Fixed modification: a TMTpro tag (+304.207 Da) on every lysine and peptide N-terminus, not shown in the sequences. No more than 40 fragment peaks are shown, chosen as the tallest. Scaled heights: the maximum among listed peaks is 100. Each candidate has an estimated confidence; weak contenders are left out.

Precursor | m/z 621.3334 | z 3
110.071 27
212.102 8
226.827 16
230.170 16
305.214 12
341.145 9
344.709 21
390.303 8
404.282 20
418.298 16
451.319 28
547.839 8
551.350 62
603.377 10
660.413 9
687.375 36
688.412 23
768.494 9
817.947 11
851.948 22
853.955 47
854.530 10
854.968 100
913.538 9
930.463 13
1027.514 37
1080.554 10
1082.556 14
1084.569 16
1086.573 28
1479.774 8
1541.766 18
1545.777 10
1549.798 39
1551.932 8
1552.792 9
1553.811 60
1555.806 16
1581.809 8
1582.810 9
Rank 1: VFHFPNEPVSQTR
How sure: 99%
Precursor error: -1.3 ppm
Intensity explained: 32%
Backbone bonds with an ion: 6 of 12
Taxon: Bdellovibrio bacteriovorus
Fragment ions:
110.071 27 immonium H
212.102 8 none
226.827 16 none
230.170 16 none
305.214 12 cleaved tag
341.145 9 int. PNE
344.709 21 b3²⁺
390.303 8 none
404.282 20 b1
418.298 16 none
451.319 28 none
547.839 8 none
551.350 62 b2
603.377 10 none
660.413 9 a3
687.375 36 y6
688.412 23 b3
768.494 9 none
817.947 11 none
851.948 22 none
853.955 47 none
854.530 10 none
854.968 100 none
913.538 9 none
930.463 13 y8
1027.514 37 y9
1080.554 10 none
1082.556 14 none
1084.569 16 none
1086.573 28 none
1479.774 8 none
1541.766 18 none
1545.777 10 none
1549.798 39 none
1551.932 8 none
1552.792 9 none
1553.811 60 none
1555.806 16 none
1581.809 8 none
1582.810 9 none

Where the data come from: This one is from Bdellovibrio bacteriovorus HD100. Experimental condition: strain: HD100 and K-12 MG1655; material: cell pellet; genotype: wild type; medium: Ca/HEPES buffer. The peptides come from proteins digested with trypsin. Analysis was carried out on Orbitrap Fusion Lumos.